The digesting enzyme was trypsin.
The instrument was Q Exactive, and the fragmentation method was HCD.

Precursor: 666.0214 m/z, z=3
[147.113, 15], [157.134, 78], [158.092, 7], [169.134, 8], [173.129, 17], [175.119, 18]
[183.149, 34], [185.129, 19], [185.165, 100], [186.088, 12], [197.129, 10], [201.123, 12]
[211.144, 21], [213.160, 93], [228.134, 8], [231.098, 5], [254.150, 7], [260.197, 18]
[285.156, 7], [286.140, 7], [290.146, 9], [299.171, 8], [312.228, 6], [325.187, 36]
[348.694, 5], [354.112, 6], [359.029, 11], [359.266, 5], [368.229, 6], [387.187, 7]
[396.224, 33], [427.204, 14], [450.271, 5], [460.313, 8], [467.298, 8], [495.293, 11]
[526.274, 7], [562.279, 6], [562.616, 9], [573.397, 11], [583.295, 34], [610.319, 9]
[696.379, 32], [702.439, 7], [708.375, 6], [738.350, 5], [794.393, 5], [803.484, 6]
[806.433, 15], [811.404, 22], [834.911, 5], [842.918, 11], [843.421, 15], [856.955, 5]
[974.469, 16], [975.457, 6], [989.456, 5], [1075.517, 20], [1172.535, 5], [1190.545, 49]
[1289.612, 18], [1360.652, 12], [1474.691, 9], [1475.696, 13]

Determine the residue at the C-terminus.
R, arginine.

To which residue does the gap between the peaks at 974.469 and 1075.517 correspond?
The gap equals 101.048 and corresponds to threonine (T), which has a residue mass of 101.048.

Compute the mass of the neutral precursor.
1995.042 Da, i.e. (m/z − 1.00728) × 3.

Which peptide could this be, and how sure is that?
1. VIVPLNAVDTYDLGVHDR, 0.99

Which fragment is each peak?
y_1 +R (175.119) | y_2 +D (290.146) | y_3 +H (427.204) | y_4 +V (526.274) | y_5 +G (583.295) | y_6 +L (696.379) | y_6++ (348.694) | y_7 +D (811.404) | y_8 +Y (974.469) | y_9 +T (1075.517) | y_10 +D (1190.545) | y_11 +V (1289.612) | y_12 +A (1360.652) | y_13 +N (1474.691) | y_14++ +L (794.393) | y_15++ +P (842.918) | y_15+++ (562.279) | b_2 +VI (213.160) | b_3 +V (312.228) | y_1-NH3 (158.092) | y_10-H2O (1172.535) | a_2 (185.165) | VP-CO internal (169.134) | PL-CO internal (183.149) | NA internal (186.088) | VP internal (197.129) | PL internal (211.144) | LN internal (228.134) | NAV internal (285.156) | AVD internal (286.140) | LNA internal (299.171) | PLN internal (325.187) | AVDT internal (387.187) | PLNA internal (396.224) | PLNAV internal (495.293) | PLNAVD internal (610.319) | y_15+++ 13C (562.616) | y_15++ 13C (843.421) | y_13 13C (1475.696)